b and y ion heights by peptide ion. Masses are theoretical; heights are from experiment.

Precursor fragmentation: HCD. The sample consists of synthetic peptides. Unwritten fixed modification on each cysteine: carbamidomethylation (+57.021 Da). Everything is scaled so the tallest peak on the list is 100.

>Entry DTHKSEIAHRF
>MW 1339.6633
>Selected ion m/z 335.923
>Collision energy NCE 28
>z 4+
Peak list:
166.0863 : 13 <y1>
217.0819 : 16 <b2>
230.1268 : 40 <y3 2+>
265.6453 : 25 <y4 2+>
322.1874 : 65 <y2>
349.6588 : 11 <b6 2+>
375.5368 : 69 <y9 3+>
386.7086 : 7 <y6 2+>
409.2194 : 40 <y10 3+>
430.2247 : 22 <y7 2+>
459.2463 : 100 <y3>
482.2358 : 7 <b4>
494.2722 : 21 <y8 2+>
530.2834 : 94 <y4>
643.3674 : 17 <y5>
772.4100 : 7 <y6>
859.4421 : 10 <y7>
//

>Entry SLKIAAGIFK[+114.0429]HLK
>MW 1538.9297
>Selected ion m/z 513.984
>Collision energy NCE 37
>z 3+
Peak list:
147.1128 : 58 <y1>
201.1234 : 71 <b2>
260.1969 : 37 <y2>
393.7347 : 25 <y5 2+>
397.2558 : 63 <y3>
442.3024 : 22 <b4>
514.3060 : 100 <y8 2+>
549.8246 : 18 <y9 2+>
606.3666 : 20 <y10 2+>
639.3937 : 40 <y4>
641.3981 : 33 <b7>
670.4141 : 18 <y11 2+>
786.4621 : 81 <y5>
899.5461 : 19 <y6>
956.5676 : 32 <y7>
1027.6047 : 20 <y8>
1098.6418 : 32 <y9>
//

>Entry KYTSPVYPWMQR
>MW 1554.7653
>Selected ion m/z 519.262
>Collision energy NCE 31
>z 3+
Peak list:
175.1190 : 6 <y1>
289.1526 : 3 <b5 2+>
292.1656 : 2 <b2>
303.1775 : 4 <y2>
359.1787 : 55 <y5 2+>
393.2133 : 2 <b3>
434.2180 : 24 <y3>
440.7104 : 6 <y6 2+>
480.2453 : 16 <b4>
577.2980 : 7 <b5>
620.2973 : 36 <y4>
676.3665 : 54 <b6>
717.3501 : 100 <y5>
839.4298 : 13 <b7>
880.4134 : 12 <y6>
//

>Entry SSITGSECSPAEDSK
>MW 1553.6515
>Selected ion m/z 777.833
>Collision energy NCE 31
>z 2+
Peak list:
147.1128 : 7 <y1>
175.0713 : 15 <b2>
234.1448 : 25 <y2>
288.1554 : 11 <b3>
349.1718 : 24 <y3>
389.2031 : 30 <b4>
478.2144 : 7 <y4>
549.2515 : 5 <y5>
555.2244 : 4 <y10 2+>
634.2590 : 27 <y12 2+>
646.3043 : 100 <y6>
690.8010 : 5 <y13 2+>
733.3363 : 47 <y7>
734.3170 : 5 <y14 2+>
893.3669 : 56 <y8>
1022.4095 : 36 <y9>
1109.4415 : 48 <y10>
1166.4630 : 93 <y11>
1267.5107 : 86 <y12>
//

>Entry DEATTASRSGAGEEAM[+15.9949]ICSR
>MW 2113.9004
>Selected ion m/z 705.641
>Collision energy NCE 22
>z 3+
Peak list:
175.1190 : 5 <y1>
245.0768 : 81 <b2>
262.1510 : 13 <y2>
316.1139 : 45 <b3>
377.1727 : 6 <y6 2+>
417.1616 : 38 <b4>
422.1816 : 23 <y3>
441.6940 : 8 <y7 2+>
506.2153 : 6 <y8 2+>
518.2093 : 8 <b5>
524.2387 : 7 <b11 2+>
534.7261 : 13 <y9 2+>
535.2657 : 18 <y4>
570.2446 : 6 <y10 2+>
589.2464 : 10 <b6>
617.2708 : 21 <b13 2+>
642.2714 : 12 <y12 2+>
681.7921 : 27 <b14 2+>
682.3011 : 41 <y5>
717.3106 : 15 <b15 2+>
720.3219 : 7 <y13 2+>
753.3382 : 32 <y6>
763.8380 : 49 <y14 2+>
790.8283 : 18 <b16 2+>
799.3565 : 49 <y15 2+>
832.3795 : 8 <b8>
847.3703 : 14 <b17 2+>
849.8803 : 98 <y16 2+>
882.3808 : 27 <y7>
900.4042 : 100 <y17 2+>
935.9227 : 81 <y18 2+>
976.4330 : 7 <b10>
1047.4701 : 15 <b11>
1068.4448 : 8 <y9>
1104.4916 : 5 <b12>
1233.5342 : 9 <b13>
//

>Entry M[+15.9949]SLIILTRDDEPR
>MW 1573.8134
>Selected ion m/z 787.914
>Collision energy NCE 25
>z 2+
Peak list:
175.1190 : 4 <y1>
235.0747 : 3 <b2>
272.1717 : 100 <y2>
348.1588 : 3 <b3>
401.2143 : 39 <y3>
461.2428 : 2 <b4>
516.2413 : 20 <y4>
574.3269 : 2 <b5>
614.3383 : 1 <y10 2+>
631.2682 : 2 <y5>
714.3963 : 1 <y12 2+>
944.5598 : 1 <b8>
1059.5867 : 16 <b9>
1174.6136 : 28 <b10>
1303.6562 : 53 <b11>
//

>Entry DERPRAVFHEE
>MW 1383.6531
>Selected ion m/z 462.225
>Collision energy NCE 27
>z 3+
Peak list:
148.0604 : 8 <y1>
277.1030 : 4 <y2>
327.6695 : 2 <b5 2+>
401.1779 : 2 <b3>
412.7223 : 1 <b7 2+>
414.1619 : 2 <y3>
486.2565 : 25 <b8 2+>
492.7485 : 5 <y8 2+>
554.7859 : 100 <b9 2+>
561.2303 : 2 <y4>
570.7991 : 2 <y9 2+>
619.3073 : 11 <b10 2+>
//